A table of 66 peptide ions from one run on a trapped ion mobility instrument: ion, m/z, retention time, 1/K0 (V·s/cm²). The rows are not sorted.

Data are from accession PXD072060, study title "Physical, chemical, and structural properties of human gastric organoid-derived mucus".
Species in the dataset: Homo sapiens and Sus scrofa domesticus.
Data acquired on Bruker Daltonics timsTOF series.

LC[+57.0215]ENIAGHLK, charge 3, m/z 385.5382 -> 1/K0 0.689, RT 20.9 min
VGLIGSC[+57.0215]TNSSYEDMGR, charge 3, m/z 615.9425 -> 1/K0 0.837, RT 32.4 min
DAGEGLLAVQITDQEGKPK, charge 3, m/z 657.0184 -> 1/K0 0.883, RT 37.5 min
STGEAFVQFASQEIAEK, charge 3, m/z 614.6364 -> 1/K0 0.815, RT 49.3 min
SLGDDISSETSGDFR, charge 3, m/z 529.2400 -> 1/K0 0.795, RT 31.8 min
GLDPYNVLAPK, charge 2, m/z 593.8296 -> 1/K0 0.876, RT 38.0 min
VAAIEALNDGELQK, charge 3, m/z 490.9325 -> 1/K0 0.742, RT 33.0 min
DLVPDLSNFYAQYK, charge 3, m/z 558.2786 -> 1/K0 0.815, RT 53.6 min
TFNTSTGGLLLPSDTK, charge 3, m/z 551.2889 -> 1/K0 0.823, RT 38.3 min
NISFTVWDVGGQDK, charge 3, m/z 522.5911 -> 1/K0 0.794, RT 46.8 min
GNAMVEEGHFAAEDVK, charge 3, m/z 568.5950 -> 1/K0 0.759, RT 27.0 min
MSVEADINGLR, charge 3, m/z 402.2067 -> 1/K0 0.731, RT 33.2 min
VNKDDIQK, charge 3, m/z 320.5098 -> 1/K0 0.642, RT 3.3 min
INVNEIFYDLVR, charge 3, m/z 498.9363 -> 1/K0 0.743, RT 68.9 min
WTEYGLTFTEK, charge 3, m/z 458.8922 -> 1/K0 0.745, RT 39.8 min
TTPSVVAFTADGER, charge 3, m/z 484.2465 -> 1/K0 0.785, RT 30.9 min
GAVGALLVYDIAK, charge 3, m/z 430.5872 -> 1/K0 0.754, RT 48.9 min
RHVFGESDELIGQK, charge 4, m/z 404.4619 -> 1/K0 0.711, RT 24.6 min
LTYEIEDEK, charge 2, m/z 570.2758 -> 1/K0 0.843, RT 21.6 min
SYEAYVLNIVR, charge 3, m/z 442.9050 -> 1/K0 0.725, RT 47.9 min
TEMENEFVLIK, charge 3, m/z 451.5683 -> 1/K0 0.716, RT 41.2 min
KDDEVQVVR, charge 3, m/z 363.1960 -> 1/K0 0.702, RT 10.2 min
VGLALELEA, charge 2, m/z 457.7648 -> 1/K0 0.772, RT 44.4 min
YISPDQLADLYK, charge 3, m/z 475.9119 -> 1/K0 0.762, RT 44.2 min
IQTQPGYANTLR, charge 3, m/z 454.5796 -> 1/K0 0.764, RT 21.5 min
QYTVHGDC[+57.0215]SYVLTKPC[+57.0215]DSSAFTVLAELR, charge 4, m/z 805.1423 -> 1/K0 0.890, RT 59.5 min
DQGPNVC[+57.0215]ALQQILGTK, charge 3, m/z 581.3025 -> 1/K0 0.809, RT 49.9 min
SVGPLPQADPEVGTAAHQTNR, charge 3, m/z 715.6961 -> 1/K0 0.952, RT 27.9 min
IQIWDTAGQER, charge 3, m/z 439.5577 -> 1/K0 0.732, RT 30.2 min
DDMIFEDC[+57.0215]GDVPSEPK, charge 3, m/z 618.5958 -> 1/K0 0.818, RT 36.3 min
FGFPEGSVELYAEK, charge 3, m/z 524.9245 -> 1/K0 0.794, RT 45.3 min
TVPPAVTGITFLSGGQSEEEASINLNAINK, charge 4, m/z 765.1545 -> 1/K0 0.987, RT 61.3 min
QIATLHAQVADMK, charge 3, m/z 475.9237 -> 1/K0 0.808, RT 26.0 min
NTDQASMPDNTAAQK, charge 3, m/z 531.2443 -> 1/K0 0.770, RT 11.8 min
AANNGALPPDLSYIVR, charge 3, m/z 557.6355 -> 1/K0 0.818, RT 46.0 min
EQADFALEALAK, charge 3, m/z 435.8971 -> 1/K0 0.719, RT 39.6 min
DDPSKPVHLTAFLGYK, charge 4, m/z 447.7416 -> 1/K0 0.795, RT 40.7 min
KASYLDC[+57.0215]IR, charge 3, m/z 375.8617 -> 1/K0 0.671, RT 21.7 min
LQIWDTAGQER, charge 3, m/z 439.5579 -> 1/K0 0.732, RT 30.2 min
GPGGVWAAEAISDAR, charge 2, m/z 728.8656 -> 1/K0 0.959, RT 37.8 min
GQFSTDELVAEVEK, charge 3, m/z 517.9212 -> 1/K0 0.770, RT 42.4 min
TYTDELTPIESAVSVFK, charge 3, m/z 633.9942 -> 1/K0 0.885, RT 60.0 min
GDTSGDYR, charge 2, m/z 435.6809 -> 1/K0 0.751, RT 2.3 min
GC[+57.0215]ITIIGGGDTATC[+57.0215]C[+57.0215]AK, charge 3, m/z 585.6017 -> 1/K0 0.835, RT 28.3 min
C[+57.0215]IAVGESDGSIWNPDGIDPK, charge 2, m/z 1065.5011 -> 1/K0 1.148, RT 43.7 min
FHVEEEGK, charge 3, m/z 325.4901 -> 1/K0 0.668, RT 9.4 min
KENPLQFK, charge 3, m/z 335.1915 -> 1/K0 0.677, RT 17.3 min
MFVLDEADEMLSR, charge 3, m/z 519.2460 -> 1/K0 0.770, RT 54.4 min
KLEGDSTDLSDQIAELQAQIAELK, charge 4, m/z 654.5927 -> 1/K0 0.863, RT 67.8 min
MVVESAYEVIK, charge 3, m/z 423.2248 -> 1/K0 0.704, RT 35.5 min
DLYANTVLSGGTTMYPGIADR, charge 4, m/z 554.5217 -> 1/K0 0.846, RT 48.5 min
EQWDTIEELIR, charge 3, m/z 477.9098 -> 1/K0 0.731, RT 52.6 min
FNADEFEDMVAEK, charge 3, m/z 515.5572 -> 1/K0 0.758, RT 44.3 min
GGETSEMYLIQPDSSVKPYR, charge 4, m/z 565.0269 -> 1/K0 0.832, RT 38.1 min
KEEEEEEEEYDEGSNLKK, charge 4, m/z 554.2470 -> 1/K0 0.775, RT 16.3 min
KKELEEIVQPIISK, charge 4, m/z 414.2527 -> 1/K0 0.758, RT 35.6 min
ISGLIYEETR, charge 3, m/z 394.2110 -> 1/K0 0.727, RT 27.6 min
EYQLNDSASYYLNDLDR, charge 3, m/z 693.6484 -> 1/K0 0.905, RT 46.8 min
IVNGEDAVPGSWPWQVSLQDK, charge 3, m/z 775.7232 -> 1/K0 0.875, RT 53.8 min
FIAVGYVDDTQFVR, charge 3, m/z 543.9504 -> 1/K0 0.795, RT 46.1 min
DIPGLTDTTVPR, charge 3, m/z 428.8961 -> 1/K0 0.735, RT 33.6 min
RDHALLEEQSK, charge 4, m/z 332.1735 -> 1/K0 0.671, RT 8.9 min
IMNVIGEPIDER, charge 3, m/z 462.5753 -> 1/K0 0.742, RT 34.9 min
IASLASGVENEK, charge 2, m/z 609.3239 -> 1/K0 0.873, RT 20.7 min
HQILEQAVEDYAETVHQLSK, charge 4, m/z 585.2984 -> 1/K0 0.794, RT 61.0 min
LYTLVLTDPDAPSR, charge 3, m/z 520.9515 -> 1/K0 0.807, RT 40.8 min